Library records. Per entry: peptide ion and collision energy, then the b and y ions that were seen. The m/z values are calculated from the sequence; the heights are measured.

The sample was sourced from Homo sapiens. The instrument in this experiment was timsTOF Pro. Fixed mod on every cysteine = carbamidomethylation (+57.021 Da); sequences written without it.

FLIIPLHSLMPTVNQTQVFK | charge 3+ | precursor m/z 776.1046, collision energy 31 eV
261.158	83	y4++
261.160	22	b2
374.244	39	b3
393.250	34	y3
432.732	50	y7++
482.267	65	y8++
487.328	20	b4
521.308	42	y4
581.317	100	y10++
583.344	30	b10++
622.356	42	y5
631.870	32	b11++
646.837	38	y11++
750.414	36	y6
834.524	19	b7
852.979	57	b15++
864.457	35	y7
920.493	44	y16++
963.526	21	y8
977.035	18	y17++
1033.577	4	y18++
1034.640	57	b9
1064.573	58	y9
1090.119	47	y19++
1090.600	26	b19++
1161.626	5	y10
1165.680	10	b10

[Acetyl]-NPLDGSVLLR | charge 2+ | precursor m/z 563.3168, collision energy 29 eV
254.114	95	b2
288.203	93	y2
500.355	94	y4
539.246	100	b5
626.278	48	b6
725.346	30	b7
838.430	52	b8

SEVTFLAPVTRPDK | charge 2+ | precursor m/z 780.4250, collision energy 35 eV
359.193	95	y3
417.198	87	b4
564.266	75	b5
616.341	62	y5
677.350	100	b6
715.410	94	y6
748.388	55	b7
812.462	73	y7
883.500	34	y8
996.584	95	y9
1143.652	68	y10
1201.658	81	b11
1244.700	56	y11
1413.737	39	b13

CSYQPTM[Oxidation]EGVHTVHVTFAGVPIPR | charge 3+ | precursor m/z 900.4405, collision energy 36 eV
248.070	54	b2
411.133	31	b3
482.309	35	y4
539.192	43	b4
638.398	42	y6
709.436	41	y7
765.931	59	y14++
843.976	77	y16++
957.552	64	y9
982.015	13	y18++
1031.462	35	b18++
1056.620	25	y10
1081.065	46	y20++
1145.094	55	y21++
1193.679	100	y11